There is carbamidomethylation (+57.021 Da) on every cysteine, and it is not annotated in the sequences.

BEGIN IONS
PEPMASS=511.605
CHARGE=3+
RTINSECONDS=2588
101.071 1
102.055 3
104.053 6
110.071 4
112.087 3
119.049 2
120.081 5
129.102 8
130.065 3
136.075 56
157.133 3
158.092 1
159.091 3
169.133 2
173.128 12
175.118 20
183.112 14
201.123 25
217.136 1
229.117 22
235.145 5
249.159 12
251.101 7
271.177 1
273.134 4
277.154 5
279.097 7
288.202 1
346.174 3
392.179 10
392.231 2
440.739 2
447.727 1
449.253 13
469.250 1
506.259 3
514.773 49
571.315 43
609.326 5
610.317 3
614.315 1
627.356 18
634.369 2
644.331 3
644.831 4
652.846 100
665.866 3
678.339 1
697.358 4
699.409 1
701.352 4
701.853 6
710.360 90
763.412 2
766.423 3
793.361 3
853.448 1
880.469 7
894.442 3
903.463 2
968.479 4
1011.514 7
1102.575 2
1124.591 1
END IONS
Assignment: IDYLMNRPQNLR
Assignment confidence: 99%
Modified residues: none
Chemical formula: C66H109N21O19S
Theoretical neutral mass: 1531.7929 Da
From protein: A-kinase anchor protein 4 (AKAP4, Q5JQC9)
Residues: 165-176
Organism: Homo sapiens
Order not fixed by the main ion series: P8-N10
Fragment assignments: y10(2+) = 652.846 | y11(2+) = 710.360 | Y immonium = 136.075 | y8(2+) = 514.773 | y9(2+) = 571.315 | a2 = 201.123 | b2 = 229.117 | y1 = 175.118 | y5 = 627.356 | y7(2+) = 449.253 | internal YL-CO = 249.159 | b3 = 392.179 | y8-NH3 = 1011.514 | internal DY = 279.097 | y7-NH3 = 880.469 | internal DY-CO = 251.101 | M immonium = 104.053 | y11-NH3(2+) = 701.853 | internal YL = 277.154 | y11-H2O(2+) = 701.352 | y10-NH3(2+) 13C = 644.831 | R-NH3 immonium = 112.087 | y10-NH3(2+) = 644.331 | y8-NH3(2+) = 506.259 | y6-NH3 = 766.423 | y7-NH3(2+) = 440.739 | y6(2+) = 392.231 | y2 = 288.202 | Q immonium = 101.071 | y2-NH3 = 271.177 | y1-NH3 = 158.092 | y9-NH3 = 1124.591

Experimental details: Sample from Homo sapiens. Peptide fragmentation: HCD.